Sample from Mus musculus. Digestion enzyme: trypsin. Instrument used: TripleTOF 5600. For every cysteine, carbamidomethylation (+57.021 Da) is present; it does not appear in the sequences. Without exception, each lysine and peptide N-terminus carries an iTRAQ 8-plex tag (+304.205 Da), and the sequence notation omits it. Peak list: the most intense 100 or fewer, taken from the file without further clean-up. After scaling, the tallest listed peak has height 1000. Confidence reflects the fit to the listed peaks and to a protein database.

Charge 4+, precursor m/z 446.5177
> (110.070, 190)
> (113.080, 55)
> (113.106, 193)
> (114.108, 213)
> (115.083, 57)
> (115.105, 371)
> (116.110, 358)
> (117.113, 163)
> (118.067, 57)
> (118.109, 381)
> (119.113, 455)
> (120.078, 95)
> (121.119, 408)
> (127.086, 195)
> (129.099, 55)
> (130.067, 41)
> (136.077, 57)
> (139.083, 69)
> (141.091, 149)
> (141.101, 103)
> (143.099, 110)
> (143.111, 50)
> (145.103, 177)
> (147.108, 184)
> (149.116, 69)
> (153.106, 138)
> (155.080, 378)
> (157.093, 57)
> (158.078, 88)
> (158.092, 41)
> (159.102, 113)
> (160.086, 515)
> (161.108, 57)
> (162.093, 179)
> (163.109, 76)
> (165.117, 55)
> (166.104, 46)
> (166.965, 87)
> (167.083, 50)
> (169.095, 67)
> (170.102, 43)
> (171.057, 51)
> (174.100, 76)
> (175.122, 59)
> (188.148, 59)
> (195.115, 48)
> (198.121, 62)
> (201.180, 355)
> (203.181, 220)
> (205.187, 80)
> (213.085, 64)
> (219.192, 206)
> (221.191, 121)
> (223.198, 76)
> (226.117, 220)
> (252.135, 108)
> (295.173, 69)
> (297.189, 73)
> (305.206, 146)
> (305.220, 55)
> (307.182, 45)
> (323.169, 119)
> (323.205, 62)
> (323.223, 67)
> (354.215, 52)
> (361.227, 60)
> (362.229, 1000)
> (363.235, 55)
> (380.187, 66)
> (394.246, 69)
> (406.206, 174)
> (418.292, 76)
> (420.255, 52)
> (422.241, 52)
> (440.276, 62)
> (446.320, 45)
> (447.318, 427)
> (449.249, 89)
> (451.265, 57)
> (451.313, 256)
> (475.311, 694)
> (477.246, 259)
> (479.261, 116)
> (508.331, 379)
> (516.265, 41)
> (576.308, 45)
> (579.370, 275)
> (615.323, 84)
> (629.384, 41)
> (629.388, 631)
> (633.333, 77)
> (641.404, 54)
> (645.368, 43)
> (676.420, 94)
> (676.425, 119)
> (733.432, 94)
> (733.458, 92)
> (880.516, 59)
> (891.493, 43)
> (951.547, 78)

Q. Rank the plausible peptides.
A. GLPGPPGAVGPAGK
Estimated probability: 0.99

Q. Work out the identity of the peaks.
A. 451.313 (y1 +K), 508.331 (y2 +G), 579.370 (y3 +A), 676.425 (y4 +P), 733.458 (y5 +G), 362.229 (b1 +G), 475.311 (b2 +L), 629.388 (b4 +PG), 880.516 (b7 +PPG), 951.547 (b8 +A), 226.117 (int(PGA)), 323.169 (int(PPGA)), 406.206 (int(PGPPG)), 113.106 (reporter ion), 114.108 (reporter ion), 115.105 (reporter ion), 116.110 (reporter ion), 117.113 (reporter ion), 118.109 (reporter ion), 119.113 (reporter ion), 121.119 (reporter ion), 363.235 (b1+i)

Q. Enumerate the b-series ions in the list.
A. b1, b2, b4, b7 and b8.